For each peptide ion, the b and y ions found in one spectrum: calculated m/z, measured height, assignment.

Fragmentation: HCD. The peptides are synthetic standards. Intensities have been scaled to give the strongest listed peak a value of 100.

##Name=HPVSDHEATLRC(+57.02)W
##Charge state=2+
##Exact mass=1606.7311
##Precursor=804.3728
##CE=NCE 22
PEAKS
- 235.119: 37 = b2
- 334.187: 4 = b3
- 421.219: 1 = b4
- 521.229: 2 = y3
- 536.246: 11 = b5
- 622.313: 3 = b11^2
- 687.317: 11 = y11^2
- 702.328: 6 = b12^2
- 735.361: 3 = y5
- 735.843: 100 = y12^2
- 802.348: 5 = b7
- 806.398: 5 = y6
- 935.440: 3 = y7
- 1072.499: 16 = y8
- 1087.517: 1 = b10
- 1187.526: 2 = y9
- 1274.558: 7 = y10
- 1373.627: 19 = y11
- 1470.679: 3 = y12

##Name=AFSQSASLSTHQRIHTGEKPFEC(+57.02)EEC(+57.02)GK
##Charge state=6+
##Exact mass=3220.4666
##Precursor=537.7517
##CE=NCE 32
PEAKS
- 147.113: 67 = y1
- 204.134: 59 = y2
- 219.113: 71 = b2
- 306.145: 23 = b3
- 364.165: 100 = y3
- 434.203: 8 = b4
- 493.208: 25 = y4
- 521.235: 33 = b5
- 578.226: 28 = y9^2
- 622.250: 22 = y5
- 701.347: 13 = b13^2
- 702.323: 29 = y17^3
- 748.009: 26 = y18^3
- 781.692: 16 = y19^3
- 810.702: 67 = y20^3
- 848.397: 22 = y21^3
- 1155.445: 35 = y9

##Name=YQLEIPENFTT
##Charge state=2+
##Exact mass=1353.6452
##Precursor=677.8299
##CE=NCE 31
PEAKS
- 120.066: 20 = y1
- 221.113: 30 = y2
- 292.129: 100 = b2
- 405.213: 38 = b3
- 534.256: 42 = b4
- 647.340: 14 = b5
- 708.320: 52 = y6
- 873.435: 11 = b7

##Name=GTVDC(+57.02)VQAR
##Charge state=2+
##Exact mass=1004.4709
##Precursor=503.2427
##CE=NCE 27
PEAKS
- 159.076: 14 = b2
- 175.119: 9 = y1
- 246.156: 13 = y2
- 258.145: 1 = b3
- 317.160: 6 = y5^2
- 373.172: 6 = b4
- 374.215: 20 = y3
- 374.674: 3 = y6^2
- 424.208: 16 = y7^2
- 473.283: 18 = y4
- 474.732: 2 = y8^2
- 533.202: 1 = b5
- 632.271: 2 = b6
- 633.314: 39 = y5
- 748.341: 100 = y6
- 847.409: 26 = y7

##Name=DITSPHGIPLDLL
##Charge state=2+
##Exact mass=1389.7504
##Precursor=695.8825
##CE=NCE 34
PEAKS
- 132.102: 21 = y1
- 229.118: 51 = b2
- 245.186: 43 = y2
- 330.166: 9 = b3
- 360.213: 3 = y3
- 411.211: 1 = b8^2
- 417.198: 2 = b4
- 439.261: 16 = y8^2
- 459.738: 14 = b9^2
- 473.297: 1 = y4
- 514.251: 1 = b5
- 516.280: 2 = b10^2
- 570.350: 24 = y5
- 573.793: 5 = b11^2
- 630.335: 1 = b12^2
- 651.310: 12 = b6
- 708.331: 47 = b7
- 821.415: 100 = b8
- 877.514: 2 = y8
- 918.468: 34 = b9
- 974.567: 3 = y9
- 1031.552: 15 = b10
- 1061.599: 2 = y10
- 1146.579: 88 = b11
- 1162.647: 4 = y11
- 1259.663: 6 = b12

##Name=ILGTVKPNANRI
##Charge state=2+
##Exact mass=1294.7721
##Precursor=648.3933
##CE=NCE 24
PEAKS
- 227.175: 10 = b2
- 385.245: 12 = b4
- 406.741: 9 = y7^2
- 484.313: 21 = b5
- 506.799: 12 = y9^2
- 535.309: 62 = y10^2
- 582.846: 18 = b11^2
- 591.851: 85 = y11^2
- 612.408: 12 = b6
- 684.379: 100 = y6
- 812.474: 42 = y7
- 911.542: 19 = y8
- 1069.611: 33 = y10

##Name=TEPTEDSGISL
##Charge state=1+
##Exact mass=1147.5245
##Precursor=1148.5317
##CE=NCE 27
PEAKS
- 219.134: 2 = y2
- 231.098: 4 = b2
- 328.150: 19 = b3
- 389.239: 1 = y4
- 429.198: 2 = b4
- 476.271: 2 = y5
- 558.241: 8 = b5
- 591.298: 3 = y6
- 673.268: 8 = b6
- 720.341: 3 = y7
- 760.300: 12 = b7
- 817.321: 30 = b8
- 821.389: 1 = y8
- 918.441: 100 = y9
- 930.405: 52 = b9
- 1017.437: 12 = b10
- 1047.484: 1 = y10

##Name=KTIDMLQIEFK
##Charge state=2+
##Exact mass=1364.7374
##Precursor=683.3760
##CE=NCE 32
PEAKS
- 147.113: 46 = y1
- 230.150: 28 = b2
- 294.181: 100 = y2
- 343.234: 12 = b3
- 415.726: 4 = b7^2
- 423.224: 30 = y3
- 458.261: 25 = b4
- 472.268: 2 = b8^2
- 536.308: 37 = y4
- 589.301: 13 = b5
- 664.366: 30 = y5
- 702.385: 22 = b6
- 777.451: 34 = y6
- 830.444: 31 = b7
- 908.491: 44 = y7
- 943.528: 18 = b8
- 1023.518: 76 = y8
- 1072.571: 28 = b9
- 1136.602: 83 = y9
- 1219.639: 18 = b10
- 1237.650: 79 = y10